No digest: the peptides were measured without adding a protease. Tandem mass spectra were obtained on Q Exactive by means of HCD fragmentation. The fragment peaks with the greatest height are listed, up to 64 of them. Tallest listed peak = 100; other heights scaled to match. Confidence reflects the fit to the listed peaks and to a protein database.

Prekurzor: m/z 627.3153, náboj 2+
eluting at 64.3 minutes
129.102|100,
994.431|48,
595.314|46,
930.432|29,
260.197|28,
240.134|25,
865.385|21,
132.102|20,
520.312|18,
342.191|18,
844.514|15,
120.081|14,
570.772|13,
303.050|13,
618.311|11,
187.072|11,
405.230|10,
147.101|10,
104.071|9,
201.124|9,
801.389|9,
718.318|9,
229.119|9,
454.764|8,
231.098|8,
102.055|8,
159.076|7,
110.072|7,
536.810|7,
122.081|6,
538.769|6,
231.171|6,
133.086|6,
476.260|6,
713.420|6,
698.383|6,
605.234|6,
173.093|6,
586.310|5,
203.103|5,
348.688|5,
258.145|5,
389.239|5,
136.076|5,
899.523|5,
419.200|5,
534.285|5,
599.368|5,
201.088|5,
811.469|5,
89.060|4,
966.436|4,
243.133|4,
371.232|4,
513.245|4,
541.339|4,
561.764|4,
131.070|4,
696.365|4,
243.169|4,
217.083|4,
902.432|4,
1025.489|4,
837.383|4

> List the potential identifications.
GEM(ox)RDLFEKL
How sure: firm, 99%

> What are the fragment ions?
imm. E 102.06 | imm. F 120.08 | y1 132.10 | a2 159.08 | b2 187.07 | y2-NH3 243.17 | y2 260.20 | y3-H2O 371.23 | y3 389.24 | y8++ 534.29 | b9++ 561.76 | parent-CH4SO++ 595.31 | b5 605.23 | parent-H2O++ 618.31 | b6 718.32 | b7-CH4SO 801.39 | b7 865.39 | b8-CH4SO 930.43 | a8 966.44 | b8 994.43

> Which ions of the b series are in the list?
b2, b5, b6, b7, b8 and b9.

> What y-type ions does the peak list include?
y1, y2, y3 and y8.

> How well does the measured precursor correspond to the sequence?
The calculated m/z comes out at 627.3134, for an error of +3.1 ppm.

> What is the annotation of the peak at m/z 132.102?
m/z 132.102 = y1; the last residue (L), charge 1+.